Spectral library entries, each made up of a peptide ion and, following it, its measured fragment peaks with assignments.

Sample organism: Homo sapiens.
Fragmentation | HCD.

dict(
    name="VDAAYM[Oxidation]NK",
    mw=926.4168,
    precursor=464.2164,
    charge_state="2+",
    mz_values=np.array([102.055,107.049,110.072,115.087,127.087,129.066,129.102,130.086,133.043,134.060,135.044,136.076,143.118,147.076,147.113,152.071,155.081,159.076,159.092,165.103,167.093,169.097,187.072,187.108,193.097,195.088,209.140,210.080,215.103,225.087,226.119,227.103,230.081,237.135,242.114,244.129,258.108,261.156,262.141,270.145,281.113,286.140,306.144,307.144,311.107,331.161,344.192,391.164,408.191,507.257,508.253,550.299,571.254,578.292,618.308,621.338,642.290,649.330,691.346,713.329,733.406,747.346,764.358,828.355]),
    intensity_values=np.array([8,15,67,13,26,6,55,19,7,13,14,32,7,8,35,35,15,6,12,7,6,45,8,71,7,31,30,37,100,13,16,6,7,16,14,69,13,57,6,7,6,29,8,19,8,15,14,8,32,36,8,6,66,19,14,6,47,60,15,77,8,15,65,76]),
    annotation=["","","","","","","y1-18","y1-17","","","","immonium Y","","","y1","","","DA-28 internal","","","","","DA internal","a2","","","","","b2","","","","","","","y2-17","DAA internal","y2","","","","b3","AAY internal","","YM[Oxidation] internal","","y3-64","y3-17","y3","y4-64","","","y4","y5-64","","","y5","y6-64","","y6","","","y7-64","y7"]
)
Estimated confidence: 99%

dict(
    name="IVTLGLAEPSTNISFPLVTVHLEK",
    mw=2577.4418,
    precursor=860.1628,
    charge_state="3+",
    mz_values=np.array([102.056,120.081,129.103,130.087,136.076,147.113,171.114,183.150,185.166,187.145,201.124,211.145,213.161,215.140,242.151,243.113,261.126,272.161,289.120,294.182,296.198,314.209,367.233,385.246,400.185,403.163,422.242,484.314,513.271,518.320,526.302,532.208,533.276,550.297,625.366,647.233,663.385,726.419,737.368,757.280,762.453,775.291,808.407,825.491,833.494,891.499,938.552,946.578,951.451,991.521,992.528,1029.552,1030.554,1035.625,1074.642,1075.591,1076.571,1077.086,1173.157,1182.702,1189.665,1269.731,1318.692,1781.964]),
    intensity_values=np.array([11,85,19,13,16,29,15,17,57,20,14,18,52,22,16,19,30,26,16,12,39,41,11,14,18,27,14,12,21,21,30,12,13,17,11,11,47,33,11,12,29,19,16,16,50,57,12,41,11,12,12,33,36,100,29,11,12,11,16,25,27,53,14,13]),
    annotation=["immonium E","immonium F","y1-18","y1-17","","y1","LG internal","PL-28 internal","a2","TL-28 internal","VT internal","PL internal","b2","TL internal","GLA internal","","","TLG internal","","","b3-18","b3","","TLGL internal","PSTN internal","","","b5","PSTNI internal","y9^2","y4","","","","y5","","","y6","","","","","","y7","","y16^2","","","","y18^2","","","","y9","","","y20^2","","","y10","","y11","","y16"]
)
Estimated confidence: 99%

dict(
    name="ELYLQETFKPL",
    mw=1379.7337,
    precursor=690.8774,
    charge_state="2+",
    mz_values=np.array([110.072,120.081,125.800,129.103,136.067,136.076,157.134,159.077,169.134,171.335,185.130,197.129,204.134,215.140,225.124,226.156,229.156,229.744,230.114,241.084,242.151,243.135,249.161,258.110,276.171,277.155,312.548,357.252,359.157,360.155,360.194,366.977,371.196,388.189,405.215,406.198,422.733,489.195,501.273,503.589,605.366,616.311,634.325,734.407,751.020,751.344,844.451,845.444,862.469,910.458,975.560,1071.511,1138.620,1274.258,1373.736]),
    intensity_values=np.array([3,5,2,43,3,59,3,2,3,2,3,14,2,43,11,3,100,2,2,3,6,32,16,10,19,10,2,18,6,4,4,4,3,23,5,20,5,3,4,3,6,5,4,12,3,4,3,11,17,3,18,3,11,4,4]),
    annotation=["","immonium F","","","","immonium Y","","","","","","","","a2","b2-18","KP internal","y2","","QE-28 internal","","LQ internal","b2","LY-28 internal","QE internal","FK internal","LY internal","","y3","QET internal","","","","LQE internal","b3-18","YLQ internal","b3","y7-18^2","","b4-18","","y5","","","y6","","","y7-18","y7-17","y7","","y8","","y9","",""]
)
Estimated confidence: 99%